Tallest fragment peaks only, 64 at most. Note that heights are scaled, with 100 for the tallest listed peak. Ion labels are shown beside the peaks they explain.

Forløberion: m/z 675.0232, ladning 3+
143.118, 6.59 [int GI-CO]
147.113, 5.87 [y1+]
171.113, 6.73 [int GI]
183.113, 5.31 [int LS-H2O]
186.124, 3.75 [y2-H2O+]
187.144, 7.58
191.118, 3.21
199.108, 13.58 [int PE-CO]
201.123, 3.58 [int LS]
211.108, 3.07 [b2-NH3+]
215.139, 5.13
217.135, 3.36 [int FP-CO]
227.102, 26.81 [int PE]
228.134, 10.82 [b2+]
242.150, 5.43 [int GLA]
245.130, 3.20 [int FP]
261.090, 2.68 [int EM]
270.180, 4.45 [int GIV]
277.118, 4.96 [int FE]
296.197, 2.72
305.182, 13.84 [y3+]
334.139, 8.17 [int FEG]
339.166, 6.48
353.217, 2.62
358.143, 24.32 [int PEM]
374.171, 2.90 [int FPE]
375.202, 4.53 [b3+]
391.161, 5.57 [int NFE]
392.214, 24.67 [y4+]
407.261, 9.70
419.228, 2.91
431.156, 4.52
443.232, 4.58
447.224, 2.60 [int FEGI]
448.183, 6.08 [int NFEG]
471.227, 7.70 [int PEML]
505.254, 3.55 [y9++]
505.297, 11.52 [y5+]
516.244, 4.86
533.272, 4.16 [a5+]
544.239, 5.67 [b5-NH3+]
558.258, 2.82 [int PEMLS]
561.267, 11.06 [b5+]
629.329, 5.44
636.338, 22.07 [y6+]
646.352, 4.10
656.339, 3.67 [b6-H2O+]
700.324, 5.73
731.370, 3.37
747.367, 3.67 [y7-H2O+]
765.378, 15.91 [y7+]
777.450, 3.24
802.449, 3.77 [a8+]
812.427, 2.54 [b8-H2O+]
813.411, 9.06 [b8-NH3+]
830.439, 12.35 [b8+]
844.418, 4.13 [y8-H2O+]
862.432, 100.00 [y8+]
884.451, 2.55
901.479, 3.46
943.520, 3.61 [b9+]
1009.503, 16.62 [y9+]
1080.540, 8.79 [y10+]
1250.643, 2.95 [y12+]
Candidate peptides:
- INFEGIVGLAFPEMLSTGK [0.99]
Modified residues: none
Mass error: -0.9 ppm
Explained intensity: 85%
Backbone bonds with an ion: 14 of 18
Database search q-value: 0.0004
Neutral mass: 2022.048 Da

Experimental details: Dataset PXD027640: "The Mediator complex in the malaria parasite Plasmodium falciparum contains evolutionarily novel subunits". The analysed material came from Plasmodium falciparum 3D7. Conditions of this sample: strain: 3D7; genotype: PfMed31 HA-tagged; treatment: bait: PfMed31-HA. The peptides result from digestion with trypsin. Data were collected on Q Exactive.